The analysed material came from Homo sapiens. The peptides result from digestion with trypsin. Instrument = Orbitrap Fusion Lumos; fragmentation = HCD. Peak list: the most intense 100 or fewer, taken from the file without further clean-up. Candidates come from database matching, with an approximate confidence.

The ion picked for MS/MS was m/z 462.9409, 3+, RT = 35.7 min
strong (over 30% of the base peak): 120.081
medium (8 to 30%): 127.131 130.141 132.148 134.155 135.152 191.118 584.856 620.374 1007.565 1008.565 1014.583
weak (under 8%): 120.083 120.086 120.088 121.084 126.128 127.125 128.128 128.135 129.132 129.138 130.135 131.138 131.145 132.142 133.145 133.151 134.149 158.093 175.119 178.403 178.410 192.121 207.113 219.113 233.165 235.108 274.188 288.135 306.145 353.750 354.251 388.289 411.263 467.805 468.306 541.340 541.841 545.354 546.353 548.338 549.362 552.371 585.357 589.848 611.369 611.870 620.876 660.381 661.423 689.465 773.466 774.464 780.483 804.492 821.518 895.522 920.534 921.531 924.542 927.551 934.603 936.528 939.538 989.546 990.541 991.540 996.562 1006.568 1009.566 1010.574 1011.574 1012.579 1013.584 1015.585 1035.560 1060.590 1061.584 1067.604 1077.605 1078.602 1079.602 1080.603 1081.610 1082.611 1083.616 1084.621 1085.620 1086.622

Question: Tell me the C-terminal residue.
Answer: That is arginine (R).

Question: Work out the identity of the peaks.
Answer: y1 (175.119) | y2 (274.188) | y3(2+) (353.750) | y4 (821.518) | y4(2+) (411.263) | y5 (934.603) | y5(2+) (467.805) | y6(2+) (541.340) | y7(2+) (584.856) | y8(2+) (620.374) | b2 (219.113) | b3 (306.145) | y1-17 (158.093) | y3-17 (689.465) | y4-17 (804.492) | y8-18(2+) (611.369) | b3-18 (288.135) | a2 (191.118) | int(SF-28) (207.113) | int(SF) (235.108) | int(DK[TMTpro]) (548.338) | int(IDK[TMTpro]) (661.423) | imm(F) (120.081) | reporter (126.128) | reporter (127.125) | reporter (127.131) | reporter (128.128) | reporter (128.135) | reporter (129.132) | reporter (129.138) | reporter (130.135) | reporter (130.141) | reporter (131.138) | reporter (131.145) | reporter (132.142) | reporter (132.148) | reporter (133.145) | reporter (133.151) | reporter (134.149) | reporter (134.155) | reporter (135.152) | a2 iso1 (192.121) | y3(2+) iso1 (354.251) | y5(2+) iso1 (468.306) | y6(2+) iso1 (541.841) | y7(2+) iso1 (585.357) | y8-18(2+) iso1 (611.870) | y8(2+) iso1 (620.876)

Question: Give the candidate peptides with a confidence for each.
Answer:
1) FASFIDK[TMTpro]VR (prob. 99%)